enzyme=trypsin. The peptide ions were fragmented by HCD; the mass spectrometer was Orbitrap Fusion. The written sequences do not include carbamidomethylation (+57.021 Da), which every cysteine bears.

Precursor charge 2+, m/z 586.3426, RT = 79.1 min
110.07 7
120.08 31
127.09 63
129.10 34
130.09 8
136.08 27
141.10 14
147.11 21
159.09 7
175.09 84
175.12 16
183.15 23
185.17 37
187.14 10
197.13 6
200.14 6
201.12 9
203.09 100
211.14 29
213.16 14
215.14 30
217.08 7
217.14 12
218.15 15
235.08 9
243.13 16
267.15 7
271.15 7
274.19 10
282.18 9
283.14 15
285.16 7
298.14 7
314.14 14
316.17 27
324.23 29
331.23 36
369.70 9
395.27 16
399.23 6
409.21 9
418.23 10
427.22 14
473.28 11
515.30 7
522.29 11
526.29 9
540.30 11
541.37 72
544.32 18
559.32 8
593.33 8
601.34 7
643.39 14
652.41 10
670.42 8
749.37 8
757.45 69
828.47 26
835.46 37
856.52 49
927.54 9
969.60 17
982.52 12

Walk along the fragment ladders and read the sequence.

Precursor at m/z 586.3426 and 2+, hence neutral mass 1170.671 Da.

y ladder from the C-terminus, baseline water + proton = 19.018:
y1 147.11: +128.09 = K
y2 218.15: +71.04 = A
y3 331.23: +113.08 = L/I
y5 541.37: +210.14 = perhaps L/I + P (order unknown)
y6 670.42: +129.05 = E
y7 757.45: +87.03 = S
y8 856.52: +99.07 = V
y9 969.60: +113.08 = L/I
Remaining mass between the last y ion and MH+: 202.08 = perhaps A + M, or D + S, or T + T (order unknown)

b series, reading in from the N-terminus, initial value a proton (1.007):
b2 203.09: +202.08 = perhaps A + M, or T + T (order unknown)
b3 316.17: +113.08 = L/I

What the steps support is [202.08]LVSE[210.14]LAK; they leave the rest open. I and L are not distinguished.

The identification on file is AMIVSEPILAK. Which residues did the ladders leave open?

AM weighs 202.078, for the gap of 202.08.
PI weighs 210.137, for the gap of 210.14.
Total: 1170.668 Da calculated, 1170.671 Da from the precursor.

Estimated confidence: 99%
Explained peaks: {"y1-18": 129.10, "y1-17": 130.09, "y1": 147.11, "a2": 175.09, "internal-PI-28": 183.15, "internal-IV-28": 185.17, "y2-18": 200.14, "y2-17": 201.12, "b2": 203.09, "internal-PI": 211.14, "internal-IV": 213.16, "internal-SE": 217.08, "y2": 218.15, "internal-SEP": 314.14, "b3": 316.17, "internal-PIL": 324.23, "y3": 331.23, "internal-PILA": 395.27, "internal-SEPI": 427.22, "y5": 541.37, "y6-18": 652.41, "y6": 670.42, "y7": 757.45, "y8": 856.52, "y9": 969.60}